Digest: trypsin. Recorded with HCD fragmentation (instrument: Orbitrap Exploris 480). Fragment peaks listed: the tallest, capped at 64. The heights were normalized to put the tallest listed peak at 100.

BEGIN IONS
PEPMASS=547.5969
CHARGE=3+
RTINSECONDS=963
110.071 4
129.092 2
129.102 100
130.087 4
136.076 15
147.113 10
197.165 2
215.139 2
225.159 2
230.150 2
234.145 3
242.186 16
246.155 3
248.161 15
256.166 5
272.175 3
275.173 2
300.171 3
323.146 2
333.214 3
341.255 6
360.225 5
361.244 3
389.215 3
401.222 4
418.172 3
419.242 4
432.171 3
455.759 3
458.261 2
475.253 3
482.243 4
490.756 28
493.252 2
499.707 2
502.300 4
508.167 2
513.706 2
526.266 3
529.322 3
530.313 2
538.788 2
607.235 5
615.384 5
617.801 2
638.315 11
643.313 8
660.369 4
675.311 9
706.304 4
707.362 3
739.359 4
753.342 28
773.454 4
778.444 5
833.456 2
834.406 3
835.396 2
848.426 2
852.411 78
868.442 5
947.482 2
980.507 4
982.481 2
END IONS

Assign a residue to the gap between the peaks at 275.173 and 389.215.
The two peaks differ by 114.042; this matches asparagine (N), residue mass 114.043.

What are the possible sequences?
YKDM(ox)GDHYLLNGAK
Confidence in the match: very strong, 99%
Also possible: none

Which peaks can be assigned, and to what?
y1 (147.11), y3 (275.17), y4 (389.22), y5 (502.30), y6 (615.38), y7 (778.44), y8^2 (458.26), y11^2 (617.80), y12^2 (675.31), y13^2 (739.36), b7^2 (432.17), b8^2 (513.71), y1-H2O (129.10), y1-NH3 (130.09), y12-CH4SO^2 (643.31), y13-CH4SO^2 (707.36), precursor-CH4SO^3 (526.27), imm H (110.07), imm Y (136.08)
Probable second peptide in the scan: LKVDYDNVK/2 at m/z 547.30, with b2 (242.19), b3 (341.26), y3 (360.23), y4 (475.25), y5 (638.32), y6 (753.34), y7 (852.41), b8 (947.48), y8 (980.51)